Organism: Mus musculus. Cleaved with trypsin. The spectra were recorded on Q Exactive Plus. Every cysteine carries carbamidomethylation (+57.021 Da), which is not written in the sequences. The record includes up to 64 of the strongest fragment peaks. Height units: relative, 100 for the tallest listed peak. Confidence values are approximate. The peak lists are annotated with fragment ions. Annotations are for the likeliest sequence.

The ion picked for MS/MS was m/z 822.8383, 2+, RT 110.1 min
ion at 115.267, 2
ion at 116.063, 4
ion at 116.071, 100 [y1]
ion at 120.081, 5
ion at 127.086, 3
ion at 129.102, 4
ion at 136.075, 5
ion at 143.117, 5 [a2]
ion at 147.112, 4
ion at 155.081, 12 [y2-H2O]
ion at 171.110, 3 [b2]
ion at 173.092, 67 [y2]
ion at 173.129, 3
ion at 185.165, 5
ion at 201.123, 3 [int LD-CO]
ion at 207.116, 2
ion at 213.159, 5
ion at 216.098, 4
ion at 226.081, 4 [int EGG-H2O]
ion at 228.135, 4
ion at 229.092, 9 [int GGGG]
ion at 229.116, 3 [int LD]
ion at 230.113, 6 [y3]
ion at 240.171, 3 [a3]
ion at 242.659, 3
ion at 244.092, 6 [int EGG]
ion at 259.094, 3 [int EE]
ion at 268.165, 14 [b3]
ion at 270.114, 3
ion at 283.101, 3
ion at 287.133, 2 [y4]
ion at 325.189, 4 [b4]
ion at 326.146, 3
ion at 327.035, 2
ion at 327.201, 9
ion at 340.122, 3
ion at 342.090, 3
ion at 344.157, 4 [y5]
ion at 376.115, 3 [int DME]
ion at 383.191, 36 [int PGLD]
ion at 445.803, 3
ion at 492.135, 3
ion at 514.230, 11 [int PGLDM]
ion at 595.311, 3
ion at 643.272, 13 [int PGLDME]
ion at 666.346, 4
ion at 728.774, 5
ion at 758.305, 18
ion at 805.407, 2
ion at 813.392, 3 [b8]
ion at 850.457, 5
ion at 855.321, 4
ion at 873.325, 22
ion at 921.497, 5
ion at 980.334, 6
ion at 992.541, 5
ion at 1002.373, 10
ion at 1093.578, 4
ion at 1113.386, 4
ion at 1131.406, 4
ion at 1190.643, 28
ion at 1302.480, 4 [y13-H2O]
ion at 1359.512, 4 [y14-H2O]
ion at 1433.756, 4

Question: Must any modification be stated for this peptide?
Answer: Modifications to report: none.

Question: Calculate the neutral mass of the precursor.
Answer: 1643.662 Da, found by subtracting 1.00728 from the m/z and multiplying the difference by 2.

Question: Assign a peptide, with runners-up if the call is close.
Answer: GIPGLDMEDDEEGGGGP, probability 0.99
Apparently also in the isolation window: VINEPTAAALAYGLDK (2+, m/z 823.44): y1 147.112, b2 213.159, b3 327.201, y5 595.311, y6 666.346, y9 921.497, y10 992.541, y12 1190.643